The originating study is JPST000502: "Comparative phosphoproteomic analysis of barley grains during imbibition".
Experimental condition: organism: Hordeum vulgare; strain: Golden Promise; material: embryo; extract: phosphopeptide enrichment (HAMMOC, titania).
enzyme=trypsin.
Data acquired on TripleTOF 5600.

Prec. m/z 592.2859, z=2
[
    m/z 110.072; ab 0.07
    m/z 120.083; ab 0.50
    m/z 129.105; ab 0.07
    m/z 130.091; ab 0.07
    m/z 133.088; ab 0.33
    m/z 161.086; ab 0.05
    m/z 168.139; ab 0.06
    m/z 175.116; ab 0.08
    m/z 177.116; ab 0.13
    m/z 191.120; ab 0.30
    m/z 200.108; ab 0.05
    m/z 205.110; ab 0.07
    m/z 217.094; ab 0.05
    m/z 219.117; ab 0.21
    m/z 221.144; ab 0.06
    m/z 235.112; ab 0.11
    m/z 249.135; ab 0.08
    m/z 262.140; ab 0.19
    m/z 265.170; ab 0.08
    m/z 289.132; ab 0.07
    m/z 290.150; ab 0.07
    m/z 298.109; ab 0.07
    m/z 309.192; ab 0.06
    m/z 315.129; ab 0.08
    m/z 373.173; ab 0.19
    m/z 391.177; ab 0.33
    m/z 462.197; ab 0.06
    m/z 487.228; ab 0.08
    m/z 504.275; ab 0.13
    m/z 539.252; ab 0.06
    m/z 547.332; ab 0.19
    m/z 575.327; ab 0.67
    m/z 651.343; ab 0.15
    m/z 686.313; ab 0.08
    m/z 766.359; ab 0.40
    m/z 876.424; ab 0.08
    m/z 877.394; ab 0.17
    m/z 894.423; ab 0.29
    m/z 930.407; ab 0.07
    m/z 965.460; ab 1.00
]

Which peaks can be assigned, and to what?
y2 +DK: 262.14
y3 +E: 391.18
y4 +L: 504.28
y5 +F: 651.34
y6 +D: 766.36
y7 +Q: 894.42
y8 +A: 965.46
b3 +AFA: 290.15
y3-H2O: 373.17
y7-H2O: 876.42
y7-NH3: 877.39
a2: 191.12
int. AQD: 315.13
int. FAQD: 462.20
F immonium: 120.08

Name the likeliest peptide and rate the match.
AFAQDFLEDK (0.99)

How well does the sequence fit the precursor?
Error +1.3 ppm vs. calculated m/z 592.2851.

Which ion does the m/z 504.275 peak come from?
Peak at m/z 504.275, assigned y4: the last 4 residues (LEDK), charge 1+.

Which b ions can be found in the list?
b3.

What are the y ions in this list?
y2, y3, y4, y5, y6, y7 and y8.